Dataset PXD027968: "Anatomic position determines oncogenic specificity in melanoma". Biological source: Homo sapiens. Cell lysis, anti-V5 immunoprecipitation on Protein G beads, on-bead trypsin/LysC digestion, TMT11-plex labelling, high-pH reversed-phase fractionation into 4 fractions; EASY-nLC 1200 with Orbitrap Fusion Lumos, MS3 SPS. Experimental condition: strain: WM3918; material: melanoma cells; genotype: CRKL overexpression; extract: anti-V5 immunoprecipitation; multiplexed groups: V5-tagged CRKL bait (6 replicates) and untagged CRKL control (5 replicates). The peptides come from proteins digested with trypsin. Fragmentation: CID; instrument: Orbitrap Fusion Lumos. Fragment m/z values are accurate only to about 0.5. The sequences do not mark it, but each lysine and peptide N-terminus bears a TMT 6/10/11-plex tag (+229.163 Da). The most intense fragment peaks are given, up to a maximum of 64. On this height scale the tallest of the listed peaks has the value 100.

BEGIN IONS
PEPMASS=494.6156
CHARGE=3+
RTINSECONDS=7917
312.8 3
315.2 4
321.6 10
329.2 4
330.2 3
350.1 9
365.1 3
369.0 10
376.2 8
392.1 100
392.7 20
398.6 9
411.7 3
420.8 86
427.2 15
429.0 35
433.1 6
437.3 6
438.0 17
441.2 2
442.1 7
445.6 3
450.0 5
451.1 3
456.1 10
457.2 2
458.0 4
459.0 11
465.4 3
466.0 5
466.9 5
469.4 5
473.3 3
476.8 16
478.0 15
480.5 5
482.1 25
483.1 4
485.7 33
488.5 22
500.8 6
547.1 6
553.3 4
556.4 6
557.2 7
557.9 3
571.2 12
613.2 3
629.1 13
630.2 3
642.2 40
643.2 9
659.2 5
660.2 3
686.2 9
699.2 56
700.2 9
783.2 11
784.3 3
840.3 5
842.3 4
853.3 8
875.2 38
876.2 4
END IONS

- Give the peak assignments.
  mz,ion
369.0,y3 +NVH
482.1,y4 +I
629.1,y5 +F
686.2,y6 +G
783.2,y7 +P
392.1,y7++
840.3,y8 +G
420.8,y8++
456.1,y9++ +A
329.2,b1 +V
571.2,b3 +EI
642.2,b4 +A
699.2,b5 +G
398.6,b6++ +P
853.3,b7 +G
427.2,b7++
488.5,precursor-H2O+++
483.1,y4 13C
630.2,y5 13C
643.2,b4 13C
700.2,b5 13C
784.3,y7 13C

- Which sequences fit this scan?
  VEIAGPGFINVH
Probability: 0.99

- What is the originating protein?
  Arginine--tRNA ligase, cytoplasmic (RARS1, P54136), residues 154 to 165.